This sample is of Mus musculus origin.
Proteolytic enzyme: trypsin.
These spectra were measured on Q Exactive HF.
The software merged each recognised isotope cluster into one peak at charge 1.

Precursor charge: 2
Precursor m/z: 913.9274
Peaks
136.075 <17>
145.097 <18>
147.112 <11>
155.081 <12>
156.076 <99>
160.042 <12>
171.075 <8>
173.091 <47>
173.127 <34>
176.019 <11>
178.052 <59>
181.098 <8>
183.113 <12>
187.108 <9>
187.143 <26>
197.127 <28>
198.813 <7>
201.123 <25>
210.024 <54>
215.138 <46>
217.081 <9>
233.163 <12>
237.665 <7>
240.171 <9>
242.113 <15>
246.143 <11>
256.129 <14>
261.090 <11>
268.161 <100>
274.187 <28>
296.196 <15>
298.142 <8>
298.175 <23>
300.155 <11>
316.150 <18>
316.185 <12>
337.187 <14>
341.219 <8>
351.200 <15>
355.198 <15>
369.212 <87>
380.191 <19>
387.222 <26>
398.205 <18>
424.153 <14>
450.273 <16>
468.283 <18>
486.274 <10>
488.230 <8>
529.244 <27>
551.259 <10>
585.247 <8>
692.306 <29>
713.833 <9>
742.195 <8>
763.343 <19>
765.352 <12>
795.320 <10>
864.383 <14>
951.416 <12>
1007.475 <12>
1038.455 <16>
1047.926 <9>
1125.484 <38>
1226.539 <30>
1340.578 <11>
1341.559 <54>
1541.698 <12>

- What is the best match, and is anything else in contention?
  ATLTVDTSSSTAYMELH
P(correct): 99%

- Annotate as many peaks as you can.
  - immonium Y, 136.075
- a(2), 145.097
- b(2)-18, 155.081
- y(1), 156.076
- b(2), 173.091
- int(TV-28), 173.127
- int(TV-18), 183.113
- int(TL-28), 187.143
- int(TL-18), 197.127
- int(TV), 201.123
- int(TL), 215.138
- int(DT), 217.081
- int(ME), 261.090
- b(3)-18, 268.161
- int(TLT-18), 298.175
- int(TVD), 316.150
- int(TLT), 316.185
- b(4)-18, 369.212
- y(3)-18, 380.191
- b(4), 387.222
- y(3), 398.205
- int(YME), 424.153
- b(5)-18, 468.283
- y(4), 529.244
- y(5), 692.306
- y(6), 763.343
- y(7), 864.383
- y(8), 951.416
- y(9), 1038.455
- y(10), 1125.484
- y(11), 1226.539
- y(12), 1341.559

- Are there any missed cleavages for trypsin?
  Missed cleavages: none.

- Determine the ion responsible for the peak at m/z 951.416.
  The peak at m/z 951.416 belongs to y(8), i.e. the last 8 residues (STAYMELH), charge 1+.

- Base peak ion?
  For m/z 268.161, the assignment is b(3)-18: the first 3 residues (ATL), charge 1+ after loss of water.

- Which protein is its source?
  Pot. H26-1 variable region (Q5R3X0), residues 87 to 103; the same sequence is also encoded elsewhere (other genes: 3).